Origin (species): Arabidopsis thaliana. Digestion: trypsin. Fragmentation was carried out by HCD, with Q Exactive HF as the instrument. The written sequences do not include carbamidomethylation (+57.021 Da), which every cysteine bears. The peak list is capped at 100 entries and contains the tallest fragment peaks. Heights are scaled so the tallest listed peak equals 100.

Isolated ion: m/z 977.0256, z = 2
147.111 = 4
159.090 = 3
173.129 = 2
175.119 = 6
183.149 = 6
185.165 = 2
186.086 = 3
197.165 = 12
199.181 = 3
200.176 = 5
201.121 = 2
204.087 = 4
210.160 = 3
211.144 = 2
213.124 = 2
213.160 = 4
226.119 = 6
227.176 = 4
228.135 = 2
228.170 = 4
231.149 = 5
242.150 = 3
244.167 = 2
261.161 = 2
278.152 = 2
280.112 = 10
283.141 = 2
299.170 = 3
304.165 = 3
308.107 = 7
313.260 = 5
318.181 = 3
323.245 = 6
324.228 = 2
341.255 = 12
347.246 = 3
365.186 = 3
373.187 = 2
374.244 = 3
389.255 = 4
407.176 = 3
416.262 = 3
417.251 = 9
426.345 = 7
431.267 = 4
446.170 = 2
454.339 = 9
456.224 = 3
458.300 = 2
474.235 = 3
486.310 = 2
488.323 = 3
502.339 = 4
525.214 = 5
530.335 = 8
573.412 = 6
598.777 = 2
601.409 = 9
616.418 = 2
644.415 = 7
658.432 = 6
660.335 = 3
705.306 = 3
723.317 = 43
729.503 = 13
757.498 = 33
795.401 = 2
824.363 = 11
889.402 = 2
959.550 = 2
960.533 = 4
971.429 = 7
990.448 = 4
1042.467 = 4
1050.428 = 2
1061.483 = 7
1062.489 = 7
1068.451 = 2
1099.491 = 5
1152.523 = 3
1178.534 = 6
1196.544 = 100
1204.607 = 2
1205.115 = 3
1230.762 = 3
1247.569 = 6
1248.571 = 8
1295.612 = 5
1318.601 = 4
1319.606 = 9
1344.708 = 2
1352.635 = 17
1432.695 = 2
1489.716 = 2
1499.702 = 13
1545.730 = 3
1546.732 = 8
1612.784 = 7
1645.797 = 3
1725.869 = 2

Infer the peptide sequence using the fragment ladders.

The precursor's neutral mass is 1952.037 Da, given m/z 977.0256 and charge 2+.

y-ion ladder, read starting at the C-terminus, from H2O plus a proton (19.018):
y1 147.111: +128.093 = K
y2 278.152: +131.041 = M
y3 365.186: +87.034 = S
y4 525.214: +160.028 = C(+57.02)
y6 723.317: +198.103 = a gap that fits P + T (order open)
y7 824.363: +101.046 = T
y8 971.429: +147.066 = F
y9 1042.467: +71.038 = A
y10 1099.491: +57.024 = G
y11 1196.544: +97.053 = P
y12 1295.612: +99.068 = V
y13 1352.635: +57.023 = G
y14 1499.702: +147.067 = F
y15 1612.784: +113.082 = L/I
y16 1725.869: +113.085 = L/I
Between the last y ion and the whole peptide (MH+): 227.17 = a gap that fits K + V (order open)

b ladder, read from the N-terminal end, beginning with a proton (1.007):
b2 228.170: +227.163 = a gap that fits K + V (order open)
b3 341.255: +113.085 = L/I
b4 454.339: +113.084 = L/I
b5 601.409: +147.070 = F
b6 658.432: +57.023 = G
b7 757.498: +99.066 = V

So far the sequence reads <227.163>LLFGVPGAFT<198.103>CSMK, with masses in place of the unread parts. Leu and Ile weigh the same, so both are written L.

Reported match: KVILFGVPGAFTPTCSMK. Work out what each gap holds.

KV weighs 227.163, for the gap of 227.163.
PT weighs 198.100, for the gap of 198.103.
Calculated mass 1952.026 Da; observed 1952.037 Da.

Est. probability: 0.99
Assignments: 147.111 (y(1)); 278.152 (y(2)); 365.186 (y(3)); 525.214 (y(4)); 723.317 (y(6)); 824.363 (y(7)); 971.429 (y(8)); 1042.467 (y(9)); 1099.491 (y(10)); 1196.544 (y(11)); 598.777 (y(11)(2+)); 1295.612 (y(12)); 1352.635 (y(13)); 1499.702 (y(14)); 1612.784 (y(15)); 1725.869 (y(16)); 228.170 (b(2)); 341.255 (b(3)); 454.339 (b(4)); 601.409 (b(5)); 658.432 (b(6)); 757.498 (b(7)); 705.306 (y(6)-18); 1178.534 (y(11)-18); 210.160 (b(2)-18); 211.144 (b(2)-17); 323.245 (b(3)-18); 324.228 (b(3)-17); 200.176 (a(2)); 313.260 (a(3)); 426.345 (a(4)); 573.412 (a(5)); 729.503 (a(7)); 185.165 (VI-28 internal); 199.181 (IL-28 internal); 213.160 (VI internal); 226.119 (PGA internal); 227.176 (IL internal); 261.161 (LF internal); 304.165 (FGV internal); 318.181 (LFG internal); 373.187 (PGAF internal); 374.244 (ILF internal); 417.251 (LFGV internal); 431.267 (ILFG internal); 446.170 (PTCS internal); 474.235 (PGAFT internal)